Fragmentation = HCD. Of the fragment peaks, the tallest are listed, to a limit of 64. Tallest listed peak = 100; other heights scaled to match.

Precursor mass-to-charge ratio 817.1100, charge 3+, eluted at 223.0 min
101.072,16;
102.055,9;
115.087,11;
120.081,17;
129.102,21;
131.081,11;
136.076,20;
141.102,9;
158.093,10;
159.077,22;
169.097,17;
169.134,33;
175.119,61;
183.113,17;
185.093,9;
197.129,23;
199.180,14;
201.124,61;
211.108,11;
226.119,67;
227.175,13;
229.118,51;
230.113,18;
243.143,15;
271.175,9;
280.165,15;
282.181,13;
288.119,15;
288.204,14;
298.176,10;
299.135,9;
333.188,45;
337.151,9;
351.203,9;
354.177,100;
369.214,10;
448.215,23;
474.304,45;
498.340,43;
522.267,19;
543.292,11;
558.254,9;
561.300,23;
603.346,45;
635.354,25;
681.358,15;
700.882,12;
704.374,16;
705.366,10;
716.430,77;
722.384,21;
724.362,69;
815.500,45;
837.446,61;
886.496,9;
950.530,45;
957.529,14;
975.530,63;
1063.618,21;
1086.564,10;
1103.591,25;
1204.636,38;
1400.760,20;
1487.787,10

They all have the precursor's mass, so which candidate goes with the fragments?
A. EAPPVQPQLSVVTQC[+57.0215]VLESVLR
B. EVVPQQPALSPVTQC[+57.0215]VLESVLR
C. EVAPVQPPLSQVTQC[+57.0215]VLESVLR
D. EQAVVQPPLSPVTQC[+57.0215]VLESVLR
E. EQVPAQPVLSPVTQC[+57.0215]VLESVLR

It's B: EVVPQQPALSPVTQC[+57.0215]VLESVLR. Ion types: b and y; matched: 9 for A, 14 for B, 10 for C, 12 for D and 12 for E.

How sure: 0.99
Fragment ions:
| m/z | ion |
|---|---|
| 101.072 | imm Q |
| 102.055 | a1 |
| 158.093 | y1-NH3 |
| 175.119 | y1 |
| 201.124 | a2 |
| 211.108 | b2-H2O |
| 229.118 | b2 |
| 271.175 | y2-NH3 |
| 280.165 | internal-LSP-H2O |
| 282.181 | internal-PAL |
| 288.204 | y2 |
| 298.176 | internal-LSP |
| 354.177 | internal-PQQ |
| 369.214 | internal-PALS |
| 474.304 | y4 |
| 522.267 | internal-PQQPA |
| 543.292 | y9-H2O 2+ |
| 603.346 | y5 |
| 635.354 | internal-PQQPAL |
| 681.358 | b6 |
| 700.882 | y12 2+ |
| 716.430 | y6 |
| 815.500 | y7 |
| 975.530 | y8 |
| 1086.564 | y9-NH3 |
| 1103.591 | y9 |
| 1204.636 | y10 |
| 1400.760 | y12 |
| 1487.787 | y13 |